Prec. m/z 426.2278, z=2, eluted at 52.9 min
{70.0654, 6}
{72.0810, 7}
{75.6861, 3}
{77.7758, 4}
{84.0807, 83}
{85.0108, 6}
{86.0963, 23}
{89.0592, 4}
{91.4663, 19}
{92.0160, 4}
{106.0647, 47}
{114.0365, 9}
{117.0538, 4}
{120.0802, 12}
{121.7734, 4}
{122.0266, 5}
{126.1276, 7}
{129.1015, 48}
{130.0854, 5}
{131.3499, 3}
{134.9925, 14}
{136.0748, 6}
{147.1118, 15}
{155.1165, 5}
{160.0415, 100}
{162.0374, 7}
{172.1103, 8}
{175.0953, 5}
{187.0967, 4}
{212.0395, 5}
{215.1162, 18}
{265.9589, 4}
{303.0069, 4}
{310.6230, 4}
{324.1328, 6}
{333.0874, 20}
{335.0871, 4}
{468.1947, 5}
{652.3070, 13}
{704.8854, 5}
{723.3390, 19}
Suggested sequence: KAALSMCK (more likely than not, 70%)
Labelled peaks:
{70.0654, 6} <n/a>
{72.0810, 7} <n/a>
{75.6861, 3} <n/a>
{77.7758, 4} <n/a>
{84.0807, 83} <Imm-K-NH3>
{85.0108, 6} <n/a>
{86.0963, 23} <Imm-L/I>
{89.0592, 4} <n/a>
{91.4663, 19} <n/a>
{92.0160, 4} <n/a>
{106.0647, 47} <n/a>
{114.0365, 9} <n/a>
{117.0538, 4} <n/a>
{120.0802, 12} <n/a>
{121.7734, 4} <n/a>
{122.0266, 5} <n/a>
{126.1276, 7} <n/a>
{129.1015, 48} <y1-H2O>
{130.0854, 5} <y1-NH3>
{131.3499, 3} <n/a>
{134.9925, 14} <n/a>
{136.0748, 6} <n/a>
{147.1118, 15} <y1>
{155.1165, 5} <n/a>
{160.0415, 100} <n/a>
{162.0374, 7} <n/a>
{172.1103, 8} <n/a>
{175.0953, 5} <n/a>
{187.0967, 4} <n/a>
{212.0395, 5} <n/a>
{215.1162, 18} <n/a>
{265.9589, 4} <n/a>
{303.0069, 4} <n/a>
{310.6230, 4} <n/a>
{324.1328, 6} <n/a>
{333.0874, 20} <n/a>
{335.0871, 4} <n/a>
{468.1947, 5} <y4>
{652.3070, 13} <y6>
{704.8854, 5} <n/a>
{723.3390, 19} <y7>

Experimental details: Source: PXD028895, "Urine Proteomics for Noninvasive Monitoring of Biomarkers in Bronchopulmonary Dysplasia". The sample under study is from Homo sapiens. The sample: material: urine; time: within 72 hours of birth; extract: MStern Blotting tryptic digest. Proteins were cut into peptides with trypsin. Precursors were fragmented using HCD; instrument: Q Exactive.